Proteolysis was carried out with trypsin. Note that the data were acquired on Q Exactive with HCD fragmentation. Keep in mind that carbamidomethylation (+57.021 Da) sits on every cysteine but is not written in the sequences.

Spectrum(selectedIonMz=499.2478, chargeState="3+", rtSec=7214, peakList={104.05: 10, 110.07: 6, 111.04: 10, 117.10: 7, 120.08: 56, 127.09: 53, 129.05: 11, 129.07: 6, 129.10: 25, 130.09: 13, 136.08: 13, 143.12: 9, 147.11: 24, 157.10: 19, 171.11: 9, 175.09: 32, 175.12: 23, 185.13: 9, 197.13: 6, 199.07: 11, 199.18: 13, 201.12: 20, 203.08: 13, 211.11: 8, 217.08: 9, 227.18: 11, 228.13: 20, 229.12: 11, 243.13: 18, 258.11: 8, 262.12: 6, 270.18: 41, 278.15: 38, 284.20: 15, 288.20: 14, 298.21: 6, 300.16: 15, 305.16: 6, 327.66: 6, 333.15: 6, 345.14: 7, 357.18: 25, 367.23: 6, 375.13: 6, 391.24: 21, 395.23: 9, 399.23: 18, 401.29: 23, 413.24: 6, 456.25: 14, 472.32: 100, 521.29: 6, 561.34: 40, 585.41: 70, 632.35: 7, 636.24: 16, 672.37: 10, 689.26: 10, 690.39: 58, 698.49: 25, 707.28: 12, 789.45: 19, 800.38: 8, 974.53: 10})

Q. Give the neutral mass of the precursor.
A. M = (m/z − 1.00728) × 3 = 1494.722 Da.

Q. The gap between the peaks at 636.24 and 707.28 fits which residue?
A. The gap amounts to 71.04; the matching residue is alanine (A) at residue mass 71.04.

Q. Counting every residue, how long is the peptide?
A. Length: 15 residues.

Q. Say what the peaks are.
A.
y6 690.39
imm. F 120.08
y5 561.34
y2 278.15
a2 175.09
GAVE internal 357.18
y1-H2O 129.10
y1 147.11
y3 391.24
GAV internal 228.13
y7 789.45
VEGL internal 399.23
b7 636.24
GLL internal 284.20
AVE internal 300.16
b2 203.08
y1-NH3 130.09
b8 707.28
imm. M 104.05
y10 974.53
y6-H2O 672.37
y7 2+ 395.23
FGG internal 262.12
EGLL internal 413.24
FGGA internal 333.15
b4 375.13

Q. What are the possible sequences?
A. AMGDFGGAVEGLLMK (confident)

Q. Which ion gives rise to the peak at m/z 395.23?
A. For m/z 395.23, the assignment is y7 2+: the last 7 residues (VEGLLMK), charge 2+.